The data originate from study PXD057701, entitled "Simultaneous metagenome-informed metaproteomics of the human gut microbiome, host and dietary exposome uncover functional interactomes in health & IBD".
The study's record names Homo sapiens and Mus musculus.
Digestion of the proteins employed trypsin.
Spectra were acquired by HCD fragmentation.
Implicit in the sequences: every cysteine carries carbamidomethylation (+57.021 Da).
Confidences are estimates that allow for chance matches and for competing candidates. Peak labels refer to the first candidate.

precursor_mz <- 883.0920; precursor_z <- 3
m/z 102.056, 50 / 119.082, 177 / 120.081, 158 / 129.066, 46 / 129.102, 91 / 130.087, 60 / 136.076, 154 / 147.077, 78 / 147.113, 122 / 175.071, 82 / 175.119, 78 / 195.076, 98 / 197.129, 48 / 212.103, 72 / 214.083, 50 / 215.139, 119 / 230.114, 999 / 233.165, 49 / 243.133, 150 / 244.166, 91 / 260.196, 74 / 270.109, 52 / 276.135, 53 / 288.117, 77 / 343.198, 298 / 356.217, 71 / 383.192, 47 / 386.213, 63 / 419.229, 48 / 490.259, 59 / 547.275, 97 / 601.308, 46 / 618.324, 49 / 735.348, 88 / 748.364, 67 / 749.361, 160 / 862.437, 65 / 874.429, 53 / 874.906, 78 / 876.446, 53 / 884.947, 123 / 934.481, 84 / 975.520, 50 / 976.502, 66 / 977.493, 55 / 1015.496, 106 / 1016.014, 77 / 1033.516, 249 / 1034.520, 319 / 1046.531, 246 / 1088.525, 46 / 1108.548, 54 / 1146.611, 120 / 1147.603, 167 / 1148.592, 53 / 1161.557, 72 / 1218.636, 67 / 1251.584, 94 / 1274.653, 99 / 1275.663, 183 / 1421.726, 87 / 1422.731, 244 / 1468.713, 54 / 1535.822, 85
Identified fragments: y9 = 1046.531; imm. Y = 136.076; y17++ = 1015.496; y6 = 735.348; b2 = 175.071; y1 = 175.119; a2 = 147.077; y10 = 1161.557; y3 = 386.213; y13 = 1468.713; b3-H2O = 214.083; imm. E = 102.056
Rank 1: SSGNSGQYVWIGLHDPTLGYEPNR (prob. 90%)
Formula: C117H171N33O38
Calculated monoisotopic mass: 2646.2463 Da
Precursor mass error: +3.0 ppm
Bond coverage: 8 of 23
Observed mass: 2646.254 Da